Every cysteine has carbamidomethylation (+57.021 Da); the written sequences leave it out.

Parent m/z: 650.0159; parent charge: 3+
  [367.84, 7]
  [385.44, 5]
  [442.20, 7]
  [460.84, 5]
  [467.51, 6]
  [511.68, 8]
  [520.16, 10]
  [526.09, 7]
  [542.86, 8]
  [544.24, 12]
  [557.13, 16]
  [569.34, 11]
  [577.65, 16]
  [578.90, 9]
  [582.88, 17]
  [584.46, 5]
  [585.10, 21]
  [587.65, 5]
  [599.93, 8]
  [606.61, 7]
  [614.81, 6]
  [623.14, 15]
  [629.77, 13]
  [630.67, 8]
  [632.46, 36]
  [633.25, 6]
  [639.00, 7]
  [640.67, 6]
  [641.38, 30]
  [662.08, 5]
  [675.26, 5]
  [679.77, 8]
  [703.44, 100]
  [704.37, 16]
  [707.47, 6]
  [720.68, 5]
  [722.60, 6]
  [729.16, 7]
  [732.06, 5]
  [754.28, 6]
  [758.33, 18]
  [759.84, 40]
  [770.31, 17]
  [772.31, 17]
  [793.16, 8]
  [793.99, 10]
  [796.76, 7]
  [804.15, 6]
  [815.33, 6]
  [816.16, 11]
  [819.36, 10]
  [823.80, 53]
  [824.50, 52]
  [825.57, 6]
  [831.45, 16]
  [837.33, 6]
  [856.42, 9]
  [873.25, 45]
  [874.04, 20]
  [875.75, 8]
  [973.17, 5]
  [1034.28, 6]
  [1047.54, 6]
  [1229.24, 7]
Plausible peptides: {"AMVQIFEGPSGINIKDTK": 0.99}
PTMs: none; Elemental formula: C86H142N22O27S; Mass error: +6.3 ppm; Cleavages seen: 7 of 17; Protein match: V-type ATP synthase beta chain (atpB, A0A2T5IRH0); Protein positions: 52-69; Protein's organism: Trichococcus patagoniensis
Annotated peaks: y13 2+ = 703.44, y15 2+ = 823.80, y16 2+ = 873.25, y14 2+ = 759.84, y16 3+ = 582.88, y7 = 831.45, y12 2+ = 629.77, b7 = 819.36

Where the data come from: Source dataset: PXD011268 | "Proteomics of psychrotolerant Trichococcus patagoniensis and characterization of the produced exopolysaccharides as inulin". Origin (species): Trichococcus patagoniensis. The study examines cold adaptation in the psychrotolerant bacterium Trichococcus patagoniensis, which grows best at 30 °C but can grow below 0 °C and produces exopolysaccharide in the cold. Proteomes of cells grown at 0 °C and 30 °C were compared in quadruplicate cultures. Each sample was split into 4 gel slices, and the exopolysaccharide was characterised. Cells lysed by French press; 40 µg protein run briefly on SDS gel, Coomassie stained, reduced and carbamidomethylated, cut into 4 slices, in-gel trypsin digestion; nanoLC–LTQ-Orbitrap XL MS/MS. Sample details: strain: DSM 18806T; material: cells; treatment: growth at 0 °C; extract: French press lysate, in-gel tryptic digest; fraction: gel slice b. Proteins were proteolysed with trypsin. Spectra were acquired by CID fragmentation. Expect fragment mass errors of up to 0.5 m/z.